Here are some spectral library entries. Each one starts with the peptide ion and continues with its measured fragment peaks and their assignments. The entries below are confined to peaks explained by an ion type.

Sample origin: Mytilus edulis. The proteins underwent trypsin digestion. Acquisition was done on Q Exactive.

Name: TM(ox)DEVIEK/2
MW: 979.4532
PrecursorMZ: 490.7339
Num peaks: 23
72.081 23 immonium V
74.060 36 a1
84.045 32 immonium E-H2O
84.081 88 immonium K-NH3
86.097 89 immonium L/I
102.055 22 immonium E
104.053 10 immonium M
129.102 100 y1-H2O
130.086 50 y1-NH3
147.113 58 y1
185.091 18 b2-CH4SO
249.090 6 b2
258.144 27 y2-H2O
276.155 22 y2
344.145 23 internal DEV
389.238 16 y3
392.111 5 internal M(ox)DE
458.734 3 prec-CH4SO^2+
488.305 8 y4
493.157 6 b4
617.346 7 y5
732.374 25 y6
815.408 6 y7-CH4SO
Estimated probability: 99%